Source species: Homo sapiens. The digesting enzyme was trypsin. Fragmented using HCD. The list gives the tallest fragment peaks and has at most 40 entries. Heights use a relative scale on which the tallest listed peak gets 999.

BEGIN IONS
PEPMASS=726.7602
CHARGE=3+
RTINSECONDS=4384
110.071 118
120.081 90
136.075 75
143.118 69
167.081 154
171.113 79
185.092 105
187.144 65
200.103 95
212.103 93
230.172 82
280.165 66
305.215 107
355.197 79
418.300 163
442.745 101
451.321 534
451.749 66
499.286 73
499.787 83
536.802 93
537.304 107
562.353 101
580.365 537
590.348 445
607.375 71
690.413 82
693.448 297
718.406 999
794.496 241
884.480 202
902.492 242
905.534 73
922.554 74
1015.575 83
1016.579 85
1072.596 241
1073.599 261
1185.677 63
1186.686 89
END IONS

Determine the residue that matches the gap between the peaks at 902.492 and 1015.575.
Spacing 113.083 -> leucine or isoleucine (L/I), residue mass 113.084.

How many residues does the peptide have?
Residues: 15.

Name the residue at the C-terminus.
K (lysine).

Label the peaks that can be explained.
y1+ +K(+304.21)	451.321
y2+ +E	580.365
y3+ +L	693.448
y4+ +T	794.496
y5+ +Q	922.554
b1+ +(+304.21)-L	418.300
b3+ +GD	590.348
b4+ +Q	718.406
b6+ +PS	902.492
b7+ +I	1015.575
b8+ +G	1072.596
b9+ +L	1185.677
y5-NH3+	905.534
b6-H2O+	884.480
a3+	562.353
a4+	690.413
internal-IG-CO	143.118
internal-PS-H2O	167.081
internal-IG	171.113
internal-PS	185.092
internal-AQ	200.103
internal-PSIG	355.197
tag ion	305.215
b7+ 13C	1016.579
b8+ 13C	1073.599
b9+ 13C	1186.686

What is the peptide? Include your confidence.
(+304.21)-LGDQPSIGLAQTLEK(+304.21) (confidence 0.99)

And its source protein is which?
5-taurinomethyluridine-[tRNA] synthase subunit MTO1, mitochondrial (MTO1, Q9Y2Z2), residues 213 to 227.

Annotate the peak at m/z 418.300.
The ion at m/z 418.300 is b1+, corresponding to the first residue (L), charge 1+.

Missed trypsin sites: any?
Zero.

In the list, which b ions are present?
b1, b3, b4, b6, b7, b8 and b9.